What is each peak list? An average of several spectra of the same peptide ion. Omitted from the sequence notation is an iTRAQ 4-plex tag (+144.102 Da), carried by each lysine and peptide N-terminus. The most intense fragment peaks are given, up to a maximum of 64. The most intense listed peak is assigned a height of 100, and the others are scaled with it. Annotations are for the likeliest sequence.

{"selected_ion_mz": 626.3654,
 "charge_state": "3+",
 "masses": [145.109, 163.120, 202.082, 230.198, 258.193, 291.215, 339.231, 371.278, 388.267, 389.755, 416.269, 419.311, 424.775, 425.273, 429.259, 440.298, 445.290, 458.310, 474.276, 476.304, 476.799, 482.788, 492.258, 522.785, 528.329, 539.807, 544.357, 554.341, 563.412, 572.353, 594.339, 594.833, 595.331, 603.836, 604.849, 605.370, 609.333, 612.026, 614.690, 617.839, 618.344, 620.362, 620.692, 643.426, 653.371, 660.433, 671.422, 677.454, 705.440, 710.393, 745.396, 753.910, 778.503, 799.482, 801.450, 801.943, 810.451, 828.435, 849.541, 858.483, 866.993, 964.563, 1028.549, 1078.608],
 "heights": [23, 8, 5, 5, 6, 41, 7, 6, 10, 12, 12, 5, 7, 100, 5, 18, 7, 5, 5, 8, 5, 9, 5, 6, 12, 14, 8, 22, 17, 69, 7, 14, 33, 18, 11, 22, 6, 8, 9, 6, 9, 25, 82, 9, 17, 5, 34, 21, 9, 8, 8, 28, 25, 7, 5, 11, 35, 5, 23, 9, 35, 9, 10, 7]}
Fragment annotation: 291.215: y1 +K; 563.412: y2 +K; 677.454: y3 +N; 339.231: y3 2+; 778.503: y4 +T; 389.755: y4 2+; 849.541: y5 +A; 425.273: y5 2+; 964.563: y6 +D; 482.788: y6 2+; 1078.608: y7 +N; 539.807: y7 2+; 603.836: y8 2+ +Q; 653.371: y9 2+ +V; 710.393: y10 2+ +N; 753.910: y11 2+ +S; 810.451: y12 2+ +L; 258.193: b1 +I; 371.278: b2 +L; 458.310: b3 +S; 572.353: b4 +N; 671.422: b5 +V; 799.482: b6 +Q; 1028.549: b8 +ND; 660.433: y3-NH3; 416.269: y5-H2O 2+; 474.276: y6-NH3 2+; 594.833: y8-H2O 2+; 745.396: y11-NH3 2+; 801.450: y12-H2O 2+; 801.943: y12-NH3 2+; 440.298: b3-H2O; 554.341: b4-H2O; 230.198: a1; 544.357: a4; 643.426: a5; 620.362: precursor-H2O 3+; 620.692: precursor-NH3 3+; 202.082: int(SN); 145.109: tag ion
ID: ILSNVQNDATNKK
Confidence: 99%
Modifications: only the fixed ones
Chemical formula: C72[13C]9H141N22[15N]3O25
Explained intensity: 76%
Bond coverage: 12 of 12
Order not fixed by the main ion series: none

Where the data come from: Species of origin: Plasmodium falciparum. Precursor fragmentation: HCD.